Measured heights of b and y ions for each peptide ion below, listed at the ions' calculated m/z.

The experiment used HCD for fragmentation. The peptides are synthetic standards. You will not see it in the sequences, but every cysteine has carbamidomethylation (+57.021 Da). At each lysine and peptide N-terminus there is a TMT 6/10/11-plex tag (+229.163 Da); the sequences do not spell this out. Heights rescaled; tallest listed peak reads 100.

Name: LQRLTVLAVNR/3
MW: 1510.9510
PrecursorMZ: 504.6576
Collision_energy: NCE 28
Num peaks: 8
175.119 75 y1
314.211 75 b3^2+
459.267 50 y4
527.353 50 b7^2+
562.871 100 b8^2+
572.352 50 y5
612.406 50 b9^2+
669.427 75 b10^2+

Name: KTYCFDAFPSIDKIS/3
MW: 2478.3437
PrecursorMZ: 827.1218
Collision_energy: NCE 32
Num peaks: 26
294.218 1 b1^2+
344.742 3 b2^2+
426.273 4 b3^2+
494.797 15 y7^2+
506.289 10 b4^2+
568.332 3 y8^2+
576.392 18 y3
579.823 5 b5^2+
587.428 3 b1
637.336 100 b6^2+
672.855 77 b7^2+
688.476 1 b2
691.419 10 y4
746.389 41 b8^2+
804.503 6 y5
838.431 2 b10^2+
851.539 2 b3
891.535 9 y6
952.487 2 b12^2+
988.588 44 y7
1135.656 4 y8
1206.693 4 y9
1273.665 6 b6
1321.720 1 y10
1344.702 5 b7
1491.771 5 b8

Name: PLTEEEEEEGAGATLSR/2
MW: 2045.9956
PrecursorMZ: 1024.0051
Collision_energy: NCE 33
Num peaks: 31
175.119 61 y1
262.151 17 y2
327.223 7 b1
375.235 12 y3
440.307 100 b2
476.283 15 y4
541.355 52 b3
547.320 8 y5
604.341 24 y6
670.397 55 b4
675.378 10 y7
732.400 86 y8
799.440 44 b5
861.442 44 y9
928.482 42 b6
990.485 35 y10
1057.525 39 b7
1119.528 27 y11
1186.568 30 b8
1248.570 23 y12
1315.610 27 b9
1372.632 7 b10
1377.613 22 y13
1443.669 9 b11
1500.690 3 b12
1506.655 16 y14
1571.727 6 b13
1607.703 18 y15
1672.775 2 b14
1720.787 4 y16
1872.891 4 b16

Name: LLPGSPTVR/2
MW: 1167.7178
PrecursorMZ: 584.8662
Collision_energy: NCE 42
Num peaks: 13
175.119 59 y1
274.187 6 y2
280.164 5 y5^2+
343.254 100 b1
357.201 3 y7^2+
456.338 66 b2
472.288 10 y4
610.413 15 b4
616.341 7 y6
697.445 30 b5
713.394 71 y7
826.478 22 y8
895.545 7 b7

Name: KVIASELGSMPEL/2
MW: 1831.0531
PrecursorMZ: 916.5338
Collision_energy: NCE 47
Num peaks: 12
132.102 9 y1
261.145 5 y2
358.197 27 y3
543.850 85 b6^2+
587.428 100 b1
600.392 17 b7^2+
628.903 16 b8^2+
686.497 46 b2
799.581 27 b3
870.618 21 b4
957.650 14 b5
1086.692 19 b6

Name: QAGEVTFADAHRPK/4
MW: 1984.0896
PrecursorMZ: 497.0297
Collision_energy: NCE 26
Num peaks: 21
120.081 11 imm. F
341.868 3 y7^3+
358.229 2 b1
376.276 2 y1
383.748 3 y4^2+
390.891 19 y8^3+
419.266 14 y5^2+
424.573 26 y9^3+
429.266 6 b2
457.596 8 y10^3+
473.328 3 y2
476.780 28 y6^2+
486.287 9 b3
512.298 66 y7^2+
585.833 96 y8^2+
615.330 64 b4
636.357 100 y9^2+
685.891 15 y10^2+
714.398 31 b5
750.412 2 y11^2+
815.446 12 b6

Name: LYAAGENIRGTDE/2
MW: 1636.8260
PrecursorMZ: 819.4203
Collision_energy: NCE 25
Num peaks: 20
263.087 1 y2
343.254 20 b1
506.318 10 b2
577.258 1 y5
577.355 8 b3
609.346 15 b9^2+
637.856 1 b10^2+
648.392 7 b4
688.380 4 b11^2+
690.342 1 y6
705.413 2 b5
745.894 100 b12^2+
804.385 6 y7
834.456 8 b6
933.427 1 y8
948.499 4 b7
990.449 6 y9
1061.486 7 y10
1132.523 9 y11
1295.586 17 y12

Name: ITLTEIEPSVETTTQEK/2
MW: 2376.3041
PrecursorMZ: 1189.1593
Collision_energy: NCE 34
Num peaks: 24
343.254 42 b1
376.276 33 y1
444.302 34 b2
505.318 17 y2
557.386 34 b3
633.377 16 y3
658.434 30 b4
734.425 17 y4
787.476 67 b5
835.472 13 y5
900.560 56 b6
936.520 17 y6
1029.603 100 b7
1065.562 17 y7
1126.656 3 b8
1164.631 7 y8
1213.688 5 b9
1251.663 6 y9
1312.756 5 b10
1348.716 94 y10
1441.799 7 b11
1477.758 26 y11
1590.842 10 y12
1719.885 5 y13

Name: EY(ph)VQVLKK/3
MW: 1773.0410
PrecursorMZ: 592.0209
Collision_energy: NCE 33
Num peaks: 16
359.213 50 b1
367.270 58 y2^2+
376.276 100 y1
423.812 99 y3^2+
473.347 62 y4^2+
537.376 32 y5^2+
586.910 44 y6^2+
602.242 28 b2
699.894 81 b7^2+
701.311 24 b3
708.425 49 y7^2+
733.534 27 y2
829.369 37 b4
846.618 11 y3
928.438 33 b5
1041.522 18 b6

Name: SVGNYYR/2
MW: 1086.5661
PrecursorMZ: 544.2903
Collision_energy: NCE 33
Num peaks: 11
175.119 100 y1
317.202 21 b1
338.182 7 y2
416.271 15 b2
473.292 6 b3
501.246 6 y3
587.335 59 b4
672.310 16 y5
750.398 82 b5
771.378 15 y6
913.462 34 b6

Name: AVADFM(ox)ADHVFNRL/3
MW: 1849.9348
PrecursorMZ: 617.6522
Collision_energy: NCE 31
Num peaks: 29
132.102 2 y1
288.203 4 y2
301.207 6 b1
393.224 50 y6^2+
400.276 8 b2
402.246 13 y3
450.738 13 y7^2+
471.313 7 b3
486.257 11 y8^2+
549.314 71 y4
559.774 6 y9^2+
586.340 100 b4
602.287 36 b9^2+
633.308 24 y10^2+
648.383 53 y5
651.821 12 b10^2+
690.822 1 y11^2+
725.355 4 b11^2+
726.340 3 y12^2+
733.408 44 b5
775.875 2 y13^2+
782.377 3 b12^2+
785.442 29 y6
880.444 5 b6
900.469 16 y7
951.481 3 b7
971.506 16 y8
1066.508 14 b8
1118.541 2 y9

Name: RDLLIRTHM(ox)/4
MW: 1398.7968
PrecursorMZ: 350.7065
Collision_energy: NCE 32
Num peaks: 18
166.053 34 y1
193.639 14 b1^2+
251.153 100 b2^2+
303.112 5 y2
307.695 34 b3^2+
332.889 44 b6^3+
364.237 50 b4^2+
366.571 24 b7^3+
393.718 3 y6^2+
412.258 32 b8^3+
420.779 20 b5^2+
498.829 9 b6^2+
501.298 4 b2
549.353 29 b7^2+
614.382 5 b3
673.345 3 y5
727.466 16 b4
840.550 8 b5

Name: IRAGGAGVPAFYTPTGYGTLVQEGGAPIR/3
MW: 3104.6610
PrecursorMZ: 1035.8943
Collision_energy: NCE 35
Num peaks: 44
175.119 11 y1
288.203 1 y2
343.254 3 b1
385.256 13 y3
406.751 7 b7^2+
456.293 32 y4
499.355 3 b2
504.811 26 b9^2+
513.314 4 y5
540.330 99 b10^2+
570.336 31 y6
613.864 100 b11^2+
684.435 1 b5
695.396 55 b12^2+
699.378 17 y7
745.919 36 b13^2+
755.473 3 b6
794.446 2 b14^2+
808.426 10 y16^2+
812.494 12 b7
827.437 39 y8
844.970 5 b15^2+
858.949 2 y17^2+
873.480 6 b16^2+
911.562 64 b8
926.505 38 y9
955.012 3 b17^2+
983.523 4 b18^2+
1034.047 5 b19^2+
1039.589 26 y10
1079.652 34 b10
1090.589 2 b20^2+
1140.123 1 b21^2+
1140.637 17 y11
1197.659 58 y12
1226.721 33 b11
1360.722 18 y13
1389.784 14 b12
1417.743 28 y14
1490.832 19 b13
1518.791 15 y15
1615.844 85 y16
1716.891 11 y17
1879.955 4 y18

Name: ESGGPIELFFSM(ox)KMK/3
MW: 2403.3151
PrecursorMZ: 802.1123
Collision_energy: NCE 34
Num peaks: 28
359.213 79 b1
376.276 96 y1
432.791 25 y3^2+
446.245 31 b2
503.266 22 b3
506.308 11 y4^2+
507.316 40 y2
549.824 19 y5^2+
560.288 65 b4
623.359 27 y6^2+
657.341 7 b5
696.893 19 y7^2+
753.435 24 y8^2+
770.425 62 b6
817.956 11 y9^2+
864.574 23 y3
899.467 100 b7
923.025 10 y11^2+
949.510 14 b13^2+
951.535 9 y12^2+
980.046 8 y13^2+
1011.609 8 y4
1012.551 48 b8
1023.562 23 y14^2+
1098.642 15 y5
1159.620 18 b9
1245.710 10 y6
1306.688 8 b10